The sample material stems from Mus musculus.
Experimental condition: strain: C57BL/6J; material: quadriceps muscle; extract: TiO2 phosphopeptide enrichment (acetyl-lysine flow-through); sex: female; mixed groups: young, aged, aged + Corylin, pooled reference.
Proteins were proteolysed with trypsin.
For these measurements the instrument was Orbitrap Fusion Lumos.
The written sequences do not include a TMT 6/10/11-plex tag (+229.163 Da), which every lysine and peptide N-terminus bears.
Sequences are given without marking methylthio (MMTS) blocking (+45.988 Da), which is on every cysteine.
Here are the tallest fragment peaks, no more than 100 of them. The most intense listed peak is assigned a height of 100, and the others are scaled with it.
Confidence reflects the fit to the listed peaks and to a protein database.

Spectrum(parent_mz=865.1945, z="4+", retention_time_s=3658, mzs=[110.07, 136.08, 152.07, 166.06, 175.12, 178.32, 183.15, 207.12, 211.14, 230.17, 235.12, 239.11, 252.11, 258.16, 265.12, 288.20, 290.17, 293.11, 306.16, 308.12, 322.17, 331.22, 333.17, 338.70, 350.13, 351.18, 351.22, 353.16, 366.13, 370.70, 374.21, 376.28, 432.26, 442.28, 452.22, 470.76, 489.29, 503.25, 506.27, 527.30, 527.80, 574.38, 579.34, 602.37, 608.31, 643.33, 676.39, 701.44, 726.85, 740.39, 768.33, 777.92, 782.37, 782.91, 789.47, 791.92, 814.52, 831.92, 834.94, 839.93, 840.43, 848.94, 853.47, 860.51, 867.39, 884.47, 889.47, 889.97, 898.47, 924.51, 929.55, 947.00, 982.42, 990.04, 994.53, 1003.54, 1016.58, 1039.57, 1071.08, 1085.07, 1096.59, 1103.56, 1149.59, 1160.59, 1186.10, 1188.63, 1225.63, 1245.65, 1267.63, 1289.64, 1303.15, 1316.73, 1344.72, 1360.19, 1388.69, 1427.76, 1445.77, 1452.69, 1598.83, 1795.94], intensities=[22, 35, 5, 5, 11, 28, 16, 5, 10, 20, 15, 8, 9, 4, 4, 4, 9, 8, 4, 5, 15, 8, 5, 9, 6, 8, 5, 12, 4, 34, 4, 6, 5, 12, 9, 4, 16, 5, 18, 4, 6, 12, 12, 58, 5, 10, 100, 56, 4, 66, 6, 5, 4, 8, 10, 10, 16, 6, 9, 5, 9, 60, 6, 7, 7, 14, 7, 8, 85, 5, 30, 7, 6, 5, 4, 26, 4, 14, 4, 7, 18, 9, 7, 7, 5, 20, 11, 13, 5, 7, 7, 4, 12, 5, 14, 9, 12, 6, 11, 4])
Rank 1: no confident match